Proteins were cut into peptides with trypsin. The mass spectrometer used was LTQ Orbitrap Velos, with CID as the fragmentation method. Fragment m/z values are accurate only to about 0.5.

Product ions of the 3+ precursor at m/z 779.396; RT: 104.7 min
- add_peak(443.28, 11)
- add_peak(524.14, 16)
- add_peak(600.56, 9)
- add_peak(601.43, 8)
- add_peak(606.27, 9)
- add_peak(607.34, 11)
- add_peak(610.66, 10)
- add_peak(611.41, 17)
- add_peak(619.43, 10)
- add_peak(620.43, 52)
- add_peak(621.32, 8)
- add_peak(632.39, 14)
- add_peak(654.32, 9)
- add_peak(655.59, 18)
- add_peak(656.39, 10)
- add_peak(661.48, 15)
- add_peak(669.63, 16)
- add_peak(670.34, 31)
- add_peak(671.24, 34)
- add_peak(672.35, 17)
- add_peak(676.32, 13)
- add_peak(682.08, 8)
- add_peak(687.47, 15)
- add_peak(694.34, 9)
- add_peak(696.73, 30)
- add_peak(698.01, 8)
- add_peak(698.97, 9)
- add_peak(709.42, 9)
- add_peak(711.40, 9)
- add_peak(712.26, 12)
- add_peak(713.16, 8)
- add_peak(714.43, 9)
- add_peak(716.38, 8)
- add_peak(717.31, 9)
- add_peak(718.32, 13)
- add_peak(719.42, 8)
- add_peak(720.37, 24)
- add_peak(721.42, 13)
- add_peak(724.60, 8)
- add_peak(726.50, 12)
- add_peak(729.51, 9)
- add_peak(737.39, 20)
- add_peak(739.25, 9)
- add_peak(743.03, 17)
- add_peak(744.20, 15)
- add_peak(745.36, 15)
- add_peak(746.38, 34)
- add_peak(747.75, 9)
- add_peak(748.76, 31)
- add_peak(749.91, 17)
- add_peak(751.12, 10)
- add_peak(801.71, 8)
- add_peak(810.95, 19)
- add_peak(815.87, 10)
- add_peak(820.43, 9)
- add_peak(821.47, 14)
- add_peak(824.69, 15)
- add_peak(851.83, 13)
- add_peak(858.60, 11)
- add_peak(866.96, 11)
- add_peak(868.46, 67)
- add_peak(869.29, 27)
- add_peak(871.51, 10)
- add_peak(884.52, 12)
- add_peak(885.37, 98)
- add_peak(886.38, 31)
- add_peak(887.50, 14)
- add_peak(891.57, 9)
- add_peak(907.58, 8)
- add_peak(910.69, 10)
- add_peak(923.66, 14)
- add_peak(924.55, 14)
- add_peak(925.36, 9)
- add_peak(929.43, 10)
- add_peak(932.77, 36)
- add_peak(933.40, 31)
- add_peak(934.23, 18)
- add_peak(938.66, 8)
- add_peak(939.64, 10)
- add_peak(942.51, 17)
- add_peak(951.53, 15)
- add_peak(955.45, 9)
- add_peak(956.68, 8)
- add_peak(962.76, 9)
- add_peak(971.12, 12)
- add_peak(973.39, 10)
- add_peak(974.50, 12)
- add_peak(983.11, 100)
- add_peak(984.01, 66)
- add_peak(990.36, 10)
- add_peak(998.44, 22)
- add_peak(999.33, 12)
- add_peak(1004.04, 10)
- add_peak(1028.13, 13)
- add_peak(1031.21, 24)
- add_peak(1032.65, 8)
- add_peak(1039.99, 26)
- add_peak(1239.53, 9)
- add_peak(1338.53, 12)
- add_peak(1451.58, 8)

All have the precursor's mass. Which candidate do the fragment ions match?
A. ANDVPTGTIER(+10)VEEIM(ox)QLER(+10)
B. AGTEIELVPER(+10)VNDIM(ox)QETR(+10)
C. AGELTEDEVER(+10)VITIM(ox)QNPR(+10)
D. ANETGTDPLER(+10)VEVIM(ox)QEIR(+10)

The answer is AGELTEDEVER(+10)VITIM(ox)QNPR(+10), option C.

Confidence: 99%
Identified fragments: 524.14 (y4), 620.43 (b11 2+), 632.39 (y10 2+), 671.24 (y5), 672.35 (y5 13C), 696.73 (y11 2+), 716.38 (b7), 726.50 (b13 2+), 746.38 (y12 2+), 810.95 (y13 2+), 868.46 (y14 2+), 885.37 (y7), 886.38 (y7 13C), 932.77 (y15 2+), 971.12 (b17 2+), 983.11 (y16 2+), 998.44 (y8), 999.33 (y8 13C), 1028.13 (b18 2+), 1039.99 (y17 2+), 1239.53 (b11), 1338.53 (b12), 1451.58 (b13)